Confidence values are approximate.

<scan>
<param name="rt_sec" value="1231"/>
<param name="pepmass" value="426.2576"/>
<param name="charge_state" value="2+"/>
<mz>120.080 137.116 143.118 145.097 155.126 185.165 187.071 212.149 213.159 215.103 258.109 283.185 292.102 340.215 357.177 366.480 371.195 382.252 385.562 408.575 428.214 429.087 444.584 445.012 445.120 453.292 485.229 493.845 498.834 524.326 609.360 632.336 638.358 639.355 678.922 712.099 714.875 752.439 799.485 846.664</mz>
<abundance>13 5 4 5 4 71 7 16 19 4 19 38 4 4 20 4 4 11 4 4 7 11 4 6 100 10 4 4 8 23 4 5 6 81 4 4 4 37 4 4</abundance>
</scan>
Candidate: VLDAAVAGK[+8.0142] 99%
Mods: a heavy SILAC label on K9
Formula: C31[13C]6H66N8[15N]2O12
Theoretical neutral mass: 850.5004 Da
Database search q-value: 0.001
Precursor neutral mass: 850.501 Da
Residues the ladder does not order: none
Ion assignments: [(155.126, "y1"), (212.149, "y2"), (283.185, "y3"), (382.252, "y4"), (453.292, "y5"), (524.326, "y6"), (639.355, "y7"), (752.439, "y8"), (213.159, "b2"), (137.116, "y1-H2O"), (185.165, "a2"), (187.071, "int. DA"), (258.109, "int. DAA"), (357.177, "int. DAAV"), (371.195, "int. LDAA")]

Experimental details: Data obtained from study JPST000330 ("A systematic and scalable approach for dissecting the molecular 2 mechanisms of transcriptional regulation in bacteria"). Biological source: Escherichia coli. Peptides were produced with trypsin as the protease. The instrument was LTQ Orbitrap Elite, and the fragmentation method was HCD.